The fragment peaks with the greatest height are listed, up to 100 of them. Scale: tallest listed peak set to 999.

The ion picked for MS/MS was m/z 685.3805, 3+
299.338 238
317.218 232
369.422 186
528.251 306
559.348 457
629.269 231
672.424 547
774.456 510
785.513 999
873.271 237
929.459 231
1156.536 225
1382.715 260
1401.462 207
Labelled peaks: 317.218 y3+, 559.348 y5+, 672.424 y6+, 785.513 y7+, 1156.536 b11+, 1382.715 b13+
ID: IEVGEPSVEDTILILEGLK [strong, 90%]
PTMs: none
Theoretical neutral mass: 2053.1195 Da
Backbone bonds with an ion: 5 of 18
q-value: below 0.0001
Protein's organism: Myxococcus xanthus
Neutral mass: 2053.120 Da
Residues whose order the peaks leave open: I1-T11, L15-E16, G17-K19

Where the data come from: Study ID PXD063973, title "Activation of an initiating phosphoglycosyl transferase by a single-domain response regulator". The biological source of the sample is Myxococcus xanthus DK 1622. The sample: strain: DK1622 background; material: cells. Enzymatic digestion was performed using trypsin. Fragmentation was carried out by HCD, with Orbitrap Exploris 480 as the instrument.